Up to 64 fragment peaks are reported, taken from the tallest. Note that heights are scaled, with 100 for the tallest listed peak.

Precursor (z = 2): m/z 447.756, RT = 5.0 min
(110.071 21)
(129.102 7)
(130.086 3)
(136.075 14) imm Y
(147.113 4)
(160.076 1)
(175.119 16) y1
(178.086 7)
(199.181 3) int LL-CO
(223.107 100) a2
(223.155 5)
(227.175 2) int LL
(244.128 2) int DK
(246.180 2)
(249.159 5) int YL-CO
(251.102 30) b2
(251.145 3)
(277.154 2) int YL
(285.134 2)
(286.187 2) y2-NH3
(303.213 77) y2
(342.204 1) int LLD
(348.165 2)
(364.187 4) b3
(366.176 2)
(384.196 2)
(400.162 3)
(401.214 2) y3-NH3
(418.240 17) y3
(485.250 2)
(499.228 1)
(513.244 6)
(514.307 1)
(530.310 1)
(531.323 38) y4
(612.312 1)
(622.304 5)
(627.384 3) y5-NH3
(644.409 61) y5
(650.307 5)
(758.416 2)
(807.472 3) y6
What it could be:
1. SYLLDKR (prob. 0.99)
Mods: none
Theoretical neutral mass: 893.4971 Da
Cleavages seen: 6 of 6
Observed mass: 893.497 Da
Order not shown by the fragments: none

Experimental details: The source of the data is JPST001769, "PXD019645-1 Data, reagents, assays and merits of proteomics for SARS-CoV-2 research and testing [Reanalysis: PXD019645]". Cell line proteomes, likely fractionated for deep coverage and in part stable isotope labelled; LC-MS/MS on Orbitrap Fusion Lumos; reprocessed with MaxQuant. The digest was prepared with trypsin. Acquisition was done on Orbitrap Fusion Lumos.